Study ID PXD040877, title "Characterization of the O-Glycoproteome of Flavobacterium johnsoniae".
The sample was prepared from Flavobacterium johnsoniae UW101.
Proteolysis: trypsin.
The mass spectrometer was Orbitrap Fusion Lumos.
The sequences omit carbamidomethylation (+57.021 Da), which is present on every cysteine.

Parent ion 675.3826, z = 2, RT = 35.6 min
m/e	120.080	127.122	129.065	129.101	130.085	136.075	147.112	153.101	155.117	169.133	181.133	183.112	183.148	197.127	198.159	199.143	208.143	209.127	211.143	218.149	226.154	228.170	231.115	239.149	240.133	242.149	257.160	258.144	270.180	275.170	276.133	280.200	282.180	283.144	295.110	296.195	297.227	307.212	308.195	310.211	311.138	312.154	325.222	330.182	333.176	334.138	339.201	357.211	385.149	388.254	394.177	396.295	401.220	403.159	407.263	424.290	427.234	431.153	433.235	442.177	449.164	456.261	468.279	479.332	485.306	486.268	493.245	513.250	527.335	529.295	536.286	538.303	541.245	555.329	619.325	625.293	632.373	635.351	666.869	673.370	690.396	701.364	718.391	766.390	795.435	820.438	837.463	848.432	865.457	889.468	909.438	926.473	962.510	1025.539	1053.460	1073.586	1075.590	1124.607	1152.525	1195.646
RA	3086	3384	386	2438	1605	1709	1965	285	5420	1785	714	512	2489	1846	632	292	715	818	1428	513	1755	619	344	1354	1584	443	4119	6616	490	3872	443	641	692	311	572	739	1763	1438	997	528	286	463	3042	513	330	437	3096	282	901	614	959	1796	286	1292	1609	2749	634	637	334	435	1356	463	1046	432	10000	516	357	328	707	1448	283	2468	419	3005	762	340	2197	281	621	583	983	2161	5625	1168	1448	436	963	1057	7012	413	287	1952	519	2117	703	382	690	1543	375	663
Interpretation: [Delta:H(2)C(2)]-KAVVMYFPIQK
Estimated probability: 90%
Explained intensity: 81% | Cleavages seen: 10 of 10 | From protein: 2,3,4,5-tetrahydropyridine-2,6-dicarboxylate N-succinyltransferase (Fjoh_2524, A5FGW7) | Species: Flavobacterium johnsoniae | Residues whose order the peaks leave open: none
Fragment matches:
m/z 120.080: imm(F)
m/z 127.122: a1
m/z 129.101: y1-H2O
m/z 130.085: y1-NH3
m/z 136.075: imm(Y)
m/z 147.112: y1
m/z 155.117: b1
m/z 183.148: int. PI-CO
m/z 198.159: a2
m/z 199.143: int. VV
m/z 208.143: b2-H2O
m/z 209.127: b2-NH3
m/z 211.143: int. PI
m/z 226.154: b2
m/z 231.115: int. VM
m/z 242.149: int. IQ
m/z 257.160: y2-H2O
m/z 258.144: y2-NH3
m/z 270.180: int. AVV
m/z 275.170: y2
m/z 283.144: int. YF-CO
m/z 295.110: int. MY
m/z 297.227: a3
m/z 307.212: b3-H2O
m/z 308.195: b3-NH3
m/z 311.138: int. YF
m/z 325.222: b3
m/z 330.182: int. VVM
m/z 339.201: int. PIQ
m/z 388.254: y3
m/z 394.177: int. VMY
m/z 396.295: a4
m/z 401.220: int. AVVM
m/z 407.263: b4-NH3
m/z 424.290: b4
m/z 433.235: b7++
m/z 442.177: int. MYF
m/z 468.279: y4-NH3
m/z 485.306: y4
m/z 486.268: int. FPIQ
m/z 493.245: int. VVMY
m/z 527.335: a5
m/z 529.295: b9-H2O++
m/z 538.303: b9++
m/z 541.245: int. VMYF
m/z 555.329: b5
m/z 632.373: y5
m/z 666.869: precursor-NH3++
m/z 690.396: a6
m/z 701.364: b6-NH3
m/z 718.391: b6
m/z 795.435: y6
m/z 837.463: a7
m/z 848.432: b7-NH3
m/z 865.457: b7
m/z 926.473: y7
m/z 962.510: b8
m/z 1025.539: y8
m/z 1075.590: b9
m/z 1124.607: y9
m/z 1195.646: y10